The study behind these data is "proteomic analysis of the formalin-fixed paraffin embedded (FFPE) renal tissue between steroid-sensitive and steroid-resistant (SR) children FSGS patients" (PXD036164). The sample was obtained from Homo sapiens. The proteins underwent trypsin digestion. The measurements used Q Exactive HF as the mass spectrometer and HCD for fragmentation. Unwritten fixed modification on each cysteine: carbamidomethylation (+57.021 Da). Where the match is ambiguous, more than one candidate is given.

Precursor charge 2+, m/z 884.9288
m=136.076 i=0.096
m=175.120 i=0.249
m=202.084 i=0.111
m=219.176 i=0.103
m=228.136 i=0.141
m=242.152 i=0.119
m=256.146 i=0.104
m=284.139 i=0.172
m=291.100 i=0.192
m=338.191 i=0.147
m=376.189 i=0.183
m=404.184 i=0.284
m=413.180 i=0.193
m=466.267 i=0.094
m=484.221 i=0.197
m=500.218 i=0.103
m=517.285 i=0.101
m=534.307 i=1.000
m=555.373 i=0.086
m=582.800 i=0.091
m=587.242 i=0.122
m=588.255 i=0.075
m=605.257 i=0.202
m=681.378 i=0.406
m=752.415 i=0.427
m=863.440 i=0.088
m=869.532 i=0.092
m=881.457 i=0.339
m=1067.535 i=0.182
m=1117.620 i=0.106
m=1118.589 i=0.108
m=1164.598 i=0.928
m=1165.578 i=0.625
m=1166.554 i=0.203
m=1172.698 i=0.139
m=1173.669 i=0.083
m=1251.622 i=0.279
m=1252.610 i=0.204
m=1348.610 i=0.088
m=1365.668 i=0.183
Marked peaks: 136.076 -> imm Y; 175.120 -> y1; 202.084 -> int. NS; 228.136 -> int. LN; 256.146 -> int. PW-CO; 284.139 -> int. PW; 291.100 -> b2; 376.189 -> a3; 404.184 -> b3; 484.221 -> int. PWEA; 500.218 -> b4-H2O; 517.285 -> y4-NH3; 534.307 -> y4; 582.800 -> y9(2+); 587.242 -> b5-H2O; 605.257 -> b5; 681.378 -> y5; 752.415 -> y6; 863.440 -> y7-H2O; 881.457 -> y7; 1067.535 -> y8; 1164.598 -> y9; 1251.622 -> y10; 1365.668 -> y11
Ranked matches: {"[Formyl]-FDLNSPWEAFPVYR": 0.85}
Elemental formula: C85H113N19O23
Intensity explained: 71%
Bond coverage: 10 of 13
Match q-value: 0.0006
Source protein: NADH dehydrogenase [ubiquinone] iron-sulfur protein 3, mitochondrial (NDUFS3, O75489)
Protein positions: 233-246
Species: Homo sapiens